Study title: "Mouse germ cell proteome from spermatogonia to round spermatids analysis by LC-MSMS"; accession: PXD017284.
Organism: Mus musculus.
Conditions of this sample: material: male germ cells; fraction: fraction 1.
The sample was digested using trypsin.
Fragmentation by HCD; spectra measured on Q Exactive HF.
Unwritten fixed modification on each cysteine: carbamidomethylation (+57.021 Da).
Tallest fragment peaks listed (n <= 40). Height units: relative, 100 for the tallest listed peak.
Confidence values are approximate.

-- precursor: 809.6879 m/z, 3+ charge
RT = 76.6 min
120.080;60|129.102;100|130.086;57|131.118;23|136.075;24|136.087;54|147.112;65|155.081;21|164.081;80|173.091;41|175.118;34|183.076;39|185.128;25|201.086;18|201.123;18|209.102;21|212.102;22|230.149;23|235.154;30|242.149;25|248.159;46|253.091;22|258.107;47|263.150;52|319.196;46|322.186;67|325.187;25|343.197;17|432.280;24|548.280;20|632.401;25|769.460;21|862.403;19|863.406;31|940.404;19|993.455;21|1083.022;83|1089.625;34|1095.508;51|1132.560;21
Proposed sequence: LQEDYCMYTKPEDFVADFR
Reliability: 60%
Explained peaks:
120.080;60 "immonium F"|129.102;100 "?"|130.086;57 "?"|131.118;23 "?"|136.075;24 "immonium Y"|136.087;54 "?"|147.112;65 "?"|155.081;21 "?"|164.081;80 "?"|173.091;41 "?"|175.118;34 "y1"|183.076;39 "?"|185.128;25 "?"|201.086;18 "?"|201.123;18 "?"|209.102;21 "?"|212.102;22 "?"|230.149;23 "?"|235.154;30 "?"|242.149;25 "b2"|248.159;46 "?"|253.091;22 "?"|258.107;47 "?"|263.150;52 "?"|319.196;46 "?"|322.186;67 "y2"|325.187;25 "?"|343.197;17 "a3"|432.280;24 "?"|548.280;20 "?"|632.401;25 "?"|769.460;21 "?"|862.403;19 "?"|863.406;31 "?"|940.404;19 "?"|993.455;21 "?"|1083.022;83 "?"|1089.625;34 "?"|1095.508;51 "y9"|1132.560;21 "?"